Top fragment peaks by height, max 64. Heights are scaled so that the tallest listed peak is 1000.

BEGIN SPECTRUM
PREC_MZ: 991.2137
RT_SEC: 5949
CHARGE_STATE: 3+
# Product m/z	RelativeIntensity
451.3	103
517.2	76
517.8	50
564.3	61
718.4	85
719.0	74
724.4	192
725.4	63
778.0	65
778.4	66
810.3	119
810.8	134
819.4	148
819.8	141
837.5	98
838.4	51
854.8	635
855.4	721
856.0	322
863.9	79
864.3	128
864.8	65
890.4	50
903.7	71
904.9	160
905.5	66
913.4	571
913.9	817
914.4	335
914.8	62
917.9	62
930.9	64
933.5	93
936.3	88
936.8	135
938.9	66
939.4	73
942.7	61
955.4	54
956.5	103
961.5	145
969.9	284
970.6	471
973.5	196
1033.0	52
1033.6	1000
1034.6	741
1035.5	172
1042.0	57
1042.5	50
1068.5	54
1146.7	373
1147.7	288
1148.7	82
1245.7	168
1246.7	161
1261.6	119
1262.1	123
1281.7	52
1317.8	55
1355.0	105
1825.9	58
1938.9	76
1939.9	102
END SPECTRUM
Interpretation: (tmtpro)-GPLSDAYTGDTATTAVLPVLC(cam)LK(tmtpro), probable
Theoretical neutral mass: 2970.6233 Da
Error: -1.4 ppm
From protein: Flagellar hook-length control protein FliK (KY5_7610, A0A291QM47)
Taxon: Streptomyces formicae
Observed mass: 2970.619 Da
Order taken from the database: G1-G9, T11-T13, T14-A15, P18-V19
Assigned peaks: 451.3 (y1) | 517.2 (y6++) | 564.3 (y2) | 718.4 (b12-H2O++) | 724.4 (y3) | 725.4 (y3 isotope) | 778.4 (b13++) | 819.4 (b14-H2O++) | 837.5 (y4) | 838.4 (y4 isotope) | 855.4 (b15-H2O++) | 864.3 (b15++) | 903.7 (y14++) | 904.9 (b16-H2O++ or b16-NH3++) | 913.9 (b16++) | 961.5 (b17-H2O++ or b17-NH3++) | 969.9 (b17++) | 973.5 (y16-H2O++) | 1033.6 (y6) | 1034.6 (y6 isotope) | 1146.7 (y7) | 1147.7 (y7 isotope) | 1245.7 (y8) | 1246.7 (y8 isotope) | 1261.6 (b22++) | 1281.7 (b10) | 1825.9 (b16) | 1938.9 (b17) | 1939.9 (b17 isotope)

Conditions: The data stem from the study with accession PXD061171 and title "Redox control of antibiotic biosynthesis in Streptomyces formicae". Derived from Streptomyces formicae. Sample conditions: material: whole-cell biomass; medium: SFM agar; time: 5 days growth. The protease here was trypsin. The spectra come from Orbitrap Eclipse, and fragmentation was by CID. Fragment tolerance: 0.5 m/z.